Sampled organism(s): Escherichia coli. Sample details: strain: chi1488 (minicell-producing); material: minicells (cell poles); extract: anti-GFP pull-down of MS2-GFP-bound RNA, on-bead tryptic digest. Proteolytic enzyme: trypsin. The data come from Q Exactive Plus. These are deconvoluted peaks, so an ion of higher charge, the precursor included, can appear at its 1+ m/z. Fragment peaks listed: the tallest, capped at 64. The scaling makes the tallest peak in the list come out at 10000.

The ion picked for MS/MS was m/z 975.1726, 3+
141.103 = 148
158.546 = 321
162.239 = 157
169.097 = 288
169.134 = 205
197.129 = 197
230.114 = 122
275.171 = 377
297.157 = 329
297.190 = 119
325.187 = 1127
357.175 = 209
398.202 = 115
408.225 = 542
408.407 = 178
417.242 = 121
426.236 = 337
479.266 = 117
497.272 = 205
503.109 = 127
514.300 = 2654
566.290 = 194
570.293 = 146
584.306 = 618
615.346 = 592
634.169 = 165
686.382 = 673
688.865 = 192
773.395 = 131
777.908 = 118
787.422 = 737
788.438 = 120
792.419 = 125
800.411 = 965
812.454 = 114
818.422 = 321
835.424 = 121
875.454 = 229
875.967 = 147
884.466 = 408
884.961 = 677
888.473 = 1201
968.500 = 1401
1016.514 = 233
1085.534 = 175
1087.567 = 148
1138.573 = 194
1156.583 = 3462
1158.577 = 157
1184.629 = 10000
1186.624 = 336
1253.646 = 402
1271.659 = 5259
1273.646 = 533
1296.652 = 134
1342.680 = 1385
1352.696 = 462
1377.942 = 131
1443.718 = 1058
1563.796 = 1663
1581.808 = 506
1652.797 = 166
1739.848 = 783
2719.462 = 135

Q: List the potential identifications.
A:
1. STPAPKETATTAPVQTASPAQTTATPAAGAK	confident

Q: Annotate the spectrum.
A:
mz,ion
141.103,internal-PA-CO
169.097,internal-PA
169.134,internal-PV-CO
197.129,internal-PV
230.114,internal-QT
275.171,y3
297.157,internal-PAQ
297.190,internal-APK
325.187,internal-PVQ
357.175,b4
398.202,b8-NH3++
417.242,y5
426.236,internal-APKE
497.272,y6-NH3
514.300,y6
570.293,b12-NH3++
584.306,y13-NH3++
615.346,y7
686.382,y8
787.422,y9
818.422,b17-NH3++
875.454,y19-H2O++
875.967,y19-NH3++
884.466,y19++
884.961,y19++ isotope
888.473,y10
1085.534,b11
1087.567,y12
1138.573,b12-H2O
1156.583,b12
1184.629,y13
1253.646,b13
1271.659,y14
1342.680,y15
1352.696,b14
1443.718,y16
1563.796,b16-H2O
1581.808,b16
1739.848,b18

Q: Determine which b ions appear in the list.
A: b4, b11, b12, b13, b14, b16 and b18.

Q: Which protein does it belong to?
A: Cell division protein DamX (damX, P11557), residues 302 to 332.